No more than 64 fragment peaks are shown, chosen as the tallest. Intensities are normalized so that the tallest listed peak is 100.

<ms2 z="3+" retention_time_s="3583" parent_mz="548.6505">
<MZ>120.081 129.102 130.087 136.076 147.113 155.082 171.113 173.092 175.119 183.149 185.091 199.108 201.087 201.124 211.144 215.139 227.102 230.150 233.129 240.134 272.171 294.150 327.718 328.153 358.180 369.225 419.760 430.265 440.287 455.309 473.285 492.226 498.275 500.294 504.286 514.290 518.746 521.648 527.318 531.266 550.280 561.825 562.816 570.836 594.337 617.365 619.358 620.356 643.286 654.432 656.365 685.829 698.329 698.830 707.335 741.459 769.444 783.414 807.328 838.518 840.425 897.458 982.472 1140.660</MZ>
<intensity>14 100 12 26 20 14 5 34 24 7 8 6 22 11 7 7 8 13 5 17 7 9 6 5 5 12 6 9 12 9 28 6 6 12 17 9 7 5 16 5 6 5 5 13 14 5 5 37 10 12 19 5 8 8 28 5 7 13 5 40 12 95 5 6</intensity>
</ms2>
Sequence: RGLKPSC(pam)TIIPLM(ox)K
Reliability: speculative
Lower-ranked matches: none found
What each peak is: 129.102 (y1-H2O) | 130.087 (y1-NH3) | 147.113 (y1) | 230.150 (y2-CH4SO) | 294.150 (y2) | 358.180 (int PLM(ox)) | 440.287 (y4-CH4SO) | 455.309 (b4) | 504.286 (y4) | 514.290 (b9++) | 527.318 (precursor-CH4SO+++) | 561.825 (b10-H2O++) | 570.836 (b10++) | 617.365 (y5) | 619.358 (b11++) | 897.458 (b8-NH3) | 1140.660 (b10)

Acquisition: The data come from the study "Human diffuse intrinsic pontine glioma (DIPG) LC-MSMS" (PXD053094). The biological source of the sample is Homo sapiens. Recorded for this sample: material: anti-Flag immunoprecipitate from whole-cell lysate; extract: Flag affinity pull-down, SDS-PAGE gel bands. Proteolytic enzyme: trypsin. Measured on Q Exactive HF (HCD).